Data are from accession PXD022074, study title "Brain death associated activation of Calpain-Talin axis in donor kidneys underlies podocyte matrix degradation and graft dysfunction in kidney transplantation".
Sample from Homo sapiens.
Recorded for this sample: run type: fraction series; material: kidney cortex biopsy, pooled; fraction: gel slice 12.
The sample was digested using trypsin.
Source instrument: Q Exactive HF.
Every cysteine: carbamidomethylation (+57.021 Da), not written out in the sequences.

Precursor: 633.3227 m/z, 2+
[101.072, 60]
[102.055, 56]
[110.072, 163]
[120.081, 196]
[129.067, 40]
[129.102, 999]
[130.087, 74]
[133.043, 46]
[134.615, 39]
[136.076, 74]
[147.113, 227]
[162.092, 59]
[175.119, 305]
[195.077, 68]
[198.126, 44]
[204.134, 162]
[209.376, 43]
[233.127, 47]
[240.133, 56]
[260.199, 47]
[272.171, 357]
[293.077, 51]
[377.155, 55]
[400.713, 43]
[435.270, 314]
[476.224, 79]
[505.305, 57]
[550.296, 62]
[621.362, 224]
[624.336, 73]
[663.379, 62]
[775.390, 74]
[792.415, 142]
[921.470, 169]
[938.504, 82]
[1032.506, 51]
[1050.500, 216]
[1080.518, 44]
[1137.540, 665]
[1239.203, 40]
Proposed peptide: KSEEEIDFLR, 0.99
Modifications: none; Bond coverage: 8 of 9; From protein: Eukaryotic translation initiation factor 3 subunit L (EIF3L, Q9Y262)
Ion assignments:
- 102.055: E immonium
- 120.081: F immonium
- 175.119: y1
- 198.126: b2-H2O
- 435.270: y3
- 550.296: y4
- 663.379: y5
- 775.390: y6-NH3
- 792.415: y6
- 921.470: y7
- 1032.506: y8-H2O
- 1050.500: y8
- 1137.540: y9